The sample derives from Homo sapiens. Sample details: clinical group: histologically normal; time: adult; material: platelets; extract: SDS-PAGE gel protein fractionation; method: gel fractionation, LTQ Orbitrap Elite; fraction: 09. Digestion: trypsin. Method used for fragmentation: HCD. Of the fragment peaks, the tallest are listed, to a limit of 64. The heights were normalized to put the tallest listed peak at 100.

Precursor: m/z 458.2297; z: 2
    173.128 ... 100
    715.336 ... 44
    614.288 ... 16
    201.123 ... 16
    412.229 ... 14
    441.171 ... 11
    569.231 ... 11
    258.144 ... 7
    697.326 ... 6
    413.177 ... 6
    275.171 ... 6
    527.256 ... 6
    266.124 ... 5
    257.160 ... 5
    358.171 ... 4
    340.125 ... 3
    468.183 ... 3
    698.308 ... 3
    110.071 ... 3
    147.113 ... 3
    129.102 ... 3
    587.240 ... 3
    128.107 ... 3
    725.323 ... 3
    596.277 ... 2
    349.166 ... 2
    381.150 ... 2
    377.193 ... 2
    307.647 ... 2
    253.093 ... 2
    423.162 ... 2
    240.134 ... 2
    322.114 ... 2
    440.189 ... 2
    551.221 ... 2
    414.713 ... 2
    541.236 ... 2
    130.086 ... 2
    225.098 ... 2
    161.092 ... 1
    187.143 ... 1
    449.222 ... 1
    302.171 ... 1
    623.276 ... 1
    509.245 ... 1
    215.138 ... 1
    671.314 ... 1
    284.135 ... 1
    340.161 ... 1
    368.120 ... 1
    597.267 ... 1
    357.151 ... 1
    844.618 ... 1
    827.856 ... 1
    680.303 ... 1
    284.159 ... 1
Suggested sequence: SLTSN[Deamidated]HQK
How sure: 99%
Mods: deamidation on N5
Molecular formula: C37H62N12O15
Monoisotopic mass: 914.4458 Da
Matched intensity: 86%
Bond coverage: 7 of 7
Residues the ladder does not order: none
Fragment ions:
mz,ion
147.113,y1
275.171,y2
412.229,y3
527.256,y4
614.288,y5
307.647,y5(2+)
715.336,y6
358.171,y6(2+)
414.713,y7(2+)
201.123,b2
302.171,b3
129.102,y1-H2O
130.086,y1-NH3
257.160,y2-H2O
258.144,y2-NH3
509.245,y4-H2O
596.277,y5-H2O
597.267,y5-NH3
697.326,y6-H2O
698.308,y6-NH3
349.166,y6-H2O(2+)
284.159,b3-H2O
623.276,b6-H2O
173.128,a2
449.222,p-H2O(2+)
187.143,LT-CO internal
215.138,LT internal
225.098,N[Deamidated]H-CO internal
253.093,N[Deamidated]H internal
266.124,HQ internal
322.114,SN[Deamidated]H-H2O internal
340.125,SN[Deamidated]H internal
381.150,N[Deamidated]HQ internal
441.171,TSN[Deamidated]H internal
468.183,SN[Deamidated]HQ internal
110.071,immonium H